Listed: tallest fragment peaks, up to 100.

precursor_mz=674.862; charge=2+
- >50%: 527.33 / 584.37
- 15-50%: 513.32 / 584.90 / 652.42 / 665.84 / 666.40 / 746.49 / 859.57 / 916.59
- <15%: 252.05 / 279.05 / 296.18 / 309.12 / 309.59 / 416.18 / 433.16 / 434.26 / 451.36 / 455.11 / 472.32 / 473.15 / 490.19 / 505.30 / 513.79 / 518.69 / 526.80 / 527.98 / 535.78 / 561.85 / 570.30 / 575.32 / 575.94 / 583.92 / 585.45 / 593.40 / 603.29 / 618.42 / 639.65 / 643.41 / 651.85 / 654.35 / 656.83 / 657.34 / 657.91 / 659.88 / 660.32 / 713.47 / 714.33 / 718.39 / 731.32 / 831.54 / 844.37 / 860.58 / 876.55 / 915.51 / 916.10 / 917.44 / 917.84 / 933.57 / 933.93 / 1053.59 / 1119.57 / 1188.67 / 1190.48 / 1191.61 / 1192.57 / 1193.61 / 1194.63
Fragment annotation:
296.18,y2
433.16,y3
490.19,y4
603.29,y5
915.51,y8
434.26,b1
505.30,b2
618.42,b3
746.49,b4
859.57,b5
916.59,b6
1053.59,b7
527.33,b7(2+)
584.37,b8(2+)
714.33,y6-17
665.84,p-18(2+)
860.58,b5 isotope
917.44,b6 isotope
Call: [TMTpro]-EALQLGHNY
Confidence in the match: 99%
Also possible: n/a
Mods: a TMTpro tag on the N-terminus
Elemental formula: C54[13C]7H94N14[15N]2O18
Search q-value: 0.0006
Precursor neutral mass: 1347.709 Da
Residues the ladder does not order: none

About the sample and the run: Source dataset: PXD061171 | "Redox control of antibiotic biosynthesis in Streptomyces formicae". The sample analysed here came from Streptomyces formicae. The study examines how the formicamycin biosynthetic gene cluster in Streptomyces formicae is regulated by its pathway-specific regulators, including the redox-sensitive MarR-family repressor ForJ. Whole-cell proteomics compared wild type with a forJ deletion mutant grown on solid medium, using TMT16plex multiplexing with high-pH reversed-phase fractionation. The sample: material: whole-cell biomass; medium: SFM agar; time: 5 days growth. The peptides result from digestion with trypsin. Acquired on Orbitrap Eclipse with CID. Fragment m/z values are accurate only to about 0.5.